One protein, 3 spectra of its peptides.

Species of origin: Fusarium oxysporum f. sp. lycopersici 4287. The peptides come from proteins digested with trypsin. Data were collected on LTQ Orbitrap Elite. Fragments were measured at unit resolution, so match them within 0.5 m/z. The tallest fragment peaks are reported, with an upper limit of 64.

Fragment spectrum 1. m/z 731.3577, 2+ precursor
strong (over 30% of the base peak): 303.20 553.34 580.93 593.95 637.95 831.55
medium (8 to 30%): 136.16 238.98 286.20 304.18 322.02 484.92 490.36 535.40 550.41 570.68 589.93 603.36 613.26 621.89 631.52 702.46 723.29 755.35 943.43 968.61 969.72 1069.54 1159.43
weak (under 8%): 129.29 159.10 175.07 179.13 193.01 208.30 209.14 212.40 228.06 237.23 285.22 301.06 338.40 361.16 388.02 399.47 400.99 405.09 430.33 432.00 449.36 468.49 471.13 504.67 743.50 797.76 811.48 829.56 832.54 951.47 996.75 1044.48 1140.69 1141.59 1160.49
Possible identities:
* YGTATHVVNTDQR [0.99]
Assigned peaks: 175.07 y1; 303.20 y2; 831.55 y7; 968.61 y8; 484.92 y8^2; 1069.54 y9; 535.40 y9^2; 1140.69 y10; 570.68 y10^2; 322.02 b3; 631.52 b6; 829.56 b8; 943.43 b9; 1044.48 b10; 1159.43 b11; 285.22 y2-18; 286.20 y2-17; 951.47 y8-17; 613.26 b6-18; 811.48 b8-18; 1141.59 b11-18; 193.01 a2; 603.36 a6; 702.46 a7; 723.29 prec-17^2; 832.54 y7 iso1; 969.72 y8 iso1; 1160.49 b11 iso1

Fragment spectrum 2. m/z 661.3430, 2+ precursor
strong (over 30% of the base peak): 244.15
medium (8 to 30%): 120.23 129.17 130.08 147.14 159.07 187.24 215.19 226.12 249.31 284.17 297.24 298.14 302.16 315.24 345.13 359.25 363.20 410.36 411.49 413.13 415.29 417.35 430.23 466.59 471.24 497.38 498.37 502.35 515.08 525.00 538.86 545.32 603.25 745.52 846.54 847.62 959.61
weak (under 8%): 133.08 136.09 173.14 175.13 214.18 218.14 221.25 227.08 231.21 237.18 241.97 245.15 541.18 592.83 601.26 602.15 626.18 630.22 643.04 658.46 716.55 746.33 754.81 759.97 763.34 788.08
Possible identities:
* GGFTLTSIWDPK [0.99]
Assigned peaks: 147.14 y1; 359.25 y3; 545.32 y4; 658.46 y5; 745.52 y6; 846.54 y7; 959.61 y8; 363.20 b4; 129.17 y1-18; 226.12 y2-18; 345.13 b4-18; 244.15 y2 or b3-18; 120.23 immonium F; 159.07 immonium W; 746.33 y6 iso1; 847.62 y7 iso1

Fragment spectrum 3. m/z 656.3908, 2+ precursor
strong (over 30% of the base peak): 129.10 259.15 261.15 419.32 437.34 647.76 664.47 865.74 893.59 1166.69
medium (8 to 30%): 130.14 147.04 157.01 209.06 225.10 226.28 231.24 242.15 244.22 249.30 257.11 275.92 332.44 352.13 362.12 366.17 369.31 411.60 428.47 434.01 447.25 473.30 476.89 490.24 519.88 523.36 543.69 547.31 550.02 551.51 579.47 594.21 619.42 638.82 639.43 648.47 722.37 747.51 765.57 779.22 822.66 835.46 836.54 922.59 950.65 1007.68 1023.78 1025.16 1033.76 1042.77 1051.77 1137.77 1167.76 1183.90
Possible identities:
* RIPLALTGAGTNK [0.99]
Assigned peaks: 147.04 y1; 261.15 y2; 362.12 y3; 419.32 y4; 490.24 y5; 547.31 y6; 551.51 b5; 664.47 b6; 765.57 b7; 822.66 b8; 893.59 b9; 950.65 b10; 1051.77 b11; 747.51 b7-18; 129.10 a1; 242.15 a2; 523.36 a5; 922.59 a10; 473.30 y5-17 or y10^2; 647.76 prec-18^2

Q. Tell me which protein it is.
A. Galactose oxidase (gaoB, E6PBN4).

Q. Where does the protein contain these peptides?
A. GGFTLTSIWDPK (236-247), YGTATHVVNTDQR (616-628), RIPLALTGAGTNK (629-641).

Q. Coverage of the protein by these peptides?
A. A total of 38 of 679 residues (6%).